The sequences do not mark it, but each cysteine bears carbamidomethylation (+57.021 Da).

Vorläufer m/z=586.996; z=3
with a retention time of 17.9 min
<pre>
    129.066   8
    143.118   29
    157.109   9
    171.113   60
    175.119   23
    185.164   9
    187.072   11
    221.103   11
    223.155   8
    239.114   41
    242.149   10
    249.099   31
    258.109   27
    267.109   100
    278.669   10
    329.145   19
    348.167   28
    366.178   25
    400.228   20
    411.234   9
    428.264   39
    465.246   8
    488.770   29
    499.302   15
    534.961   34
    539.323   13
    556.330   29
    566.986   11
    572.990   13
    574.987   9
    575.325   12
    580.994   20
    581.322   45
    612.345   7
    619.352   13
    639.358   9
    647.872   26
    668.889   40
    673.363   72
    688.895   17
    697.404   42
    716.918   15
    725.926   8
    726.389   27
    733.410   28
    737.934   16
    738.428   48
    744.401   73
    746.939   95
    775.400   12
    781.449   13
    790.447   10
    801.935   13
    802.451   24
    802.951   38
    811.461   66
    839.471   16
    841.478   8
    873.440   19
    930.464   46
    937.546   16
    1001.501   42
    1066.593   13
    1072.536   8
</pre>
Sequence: HEVVAVVTRPDRPAGR, almost certain, 99%
PTMs: none | Molecular formula: C75H127N27O22 | Theoretical neutral mass: 1757.9649 Da | Intensity explained: 47% | Backbone bonds with an ion: 7 of 15 | Protein match: Methionyl-tRNA formyltransferase (fmt, Q0RF89) | Residues: 25-40 | Order taken from the database: A5-D11, P13-G15
Marked peaks:
int. AG 129.066
y1-H2O 157.109
y1 175.119
a2 239.114
b2-H2O 249.099
b2 267.109
y5(2+) 278.669
b3-H2O 348.167
b3 366.178
y4 400.228
b4 465.246
y5 556.330
parent-H2O(3+) 580.994
parent-NH3(3+) 581.322
y12-NH3(2+) 639.358
y12(2+) 647.872
y13-NH3(2+) 688.895
y13(2+) 697.404
y14-H2O(2+) 737.934
y14-NH3(2+) 738.428
y14(2+) 746.939
y15-H2O(2+) 802.451
y15-NH3(2+) 802.951
y15(2+) 811.461
Likely interfering peptide: VAAGEASSAPGVR, 2+, precursor 586.31. Ions: b2 171.113, b3 242.149, y4 428.264, y5 499.302, y7 673.363, y8 744.401, y9 873.440, y10 930.464, y11 1001.501, y12 1072.536

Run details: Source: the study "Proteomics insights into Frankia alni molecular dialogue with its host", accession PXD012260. The analysed material came from Frankia alni ACN14a. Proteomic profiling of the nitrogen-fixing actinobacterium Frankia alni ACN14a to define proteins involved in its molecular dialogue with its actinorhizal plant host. Sample details: strain: ACN14a. Protein digestion was performed with trypsin. The measurements were made on Q Exactive.